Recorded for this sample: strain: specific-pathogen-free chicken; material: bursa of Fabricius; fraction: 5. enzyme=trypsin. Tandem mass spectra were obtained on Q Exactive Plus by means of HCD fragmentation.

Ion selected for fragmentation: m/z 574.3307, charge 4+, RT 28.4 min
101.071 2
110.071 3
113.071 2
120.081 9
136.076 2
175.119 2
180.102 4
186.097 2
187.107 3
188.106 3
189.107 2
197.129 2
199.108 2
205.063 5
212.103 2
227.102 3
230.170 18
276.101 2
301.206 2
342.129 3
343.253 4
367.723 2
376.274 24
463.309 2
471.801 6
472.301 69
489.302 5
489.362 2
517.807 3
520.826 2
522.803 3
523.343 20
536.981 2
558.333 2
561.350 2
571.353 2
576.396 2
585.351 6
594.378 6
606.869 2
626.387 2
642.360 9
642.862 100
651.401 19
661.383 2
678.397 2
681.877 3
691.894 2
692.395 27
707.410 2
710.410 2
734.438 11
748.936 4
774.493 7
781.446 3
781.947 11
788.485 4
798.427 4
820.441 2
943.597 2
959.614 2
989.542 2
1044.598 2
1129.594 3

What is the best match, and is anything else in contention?
[TMT6plex]-LK[TMT6plex]GADPEDVIM[Oxidation]GAFK[TMT6plex]
Certainty: near certain, 99%

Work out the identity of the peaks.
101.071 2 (unassigned)
110.071 3 (unassigned)
113.071 2 (unassigned)
120.081 9 (imm. F)
136.076 2 (unassigned)
175.119 2 (unassigned)
180.102 4 (unassigned)
186.097 2 (unassigned)
187.107 3 (unassigned)
188.106 3 (unassigned)
189.107 2 (unassigned)
197.129 2 (unassigned)
199.108 2 (internal PE-CO)
205.063 5 (internal M[Oxidation]G)
212.103 2 (unassigned)
227.102 3 (internal PE)
230.170 18 (tag ion)
276.101 2 (internal M[Oxidation]GA)
301.206 2 (unassigned)
342.129 3 (internal DPE)
343.253 4 (b1)
367.723 2 (unassigned)
376.274 24 (y1)
463.309 2 (unassigned)
471.801 6 (unassigned)
472.301 69 (b5++)
489.302 5 (unassigned)
489.362 2 (unassigned)
517.807 3 (unassigned)
520.826 2 (b6++)
522.803 3 (unassigned)
523.343 20 (y2)
536.981 2 (unassigned)
558.333 2 (parent-CH4SO++++)
561.350 2 (unassigned)
571.353 2 (unassigned)
576.396 2 (unassigned)
585.351 6 (b7++)
594.378 6 (y3)
606.869 2 (unassigned)
626.387 2 (unassigned)
642.360 9 (unassigned)
642.862 100 (b8++)
651.401 19 (y4)
661.383 2 (unassigned)
678.397 2 (unassigned)
681.877 3 (unassigned)
691.894 2 (unassigned)
692.395 27 (b9++)
707.410 2 (unassigned)
710.410 2 (unassigned)
734.438 11 (y5-CH4SO)
748.936 4 (b10++)
774.493 7 (unassigned)
781.446 3 (unassigned)
781.947 11 (unassigned)
788.485 4 (unassigned)
798.427 4 (y5)
820.441 2 (unassigned)
943.597 2 (b5)
959.614 2 (unassigned)
989.542 2 (unassigned)
1044.598 2 (unassigned)
1129.594 3 (unassigned)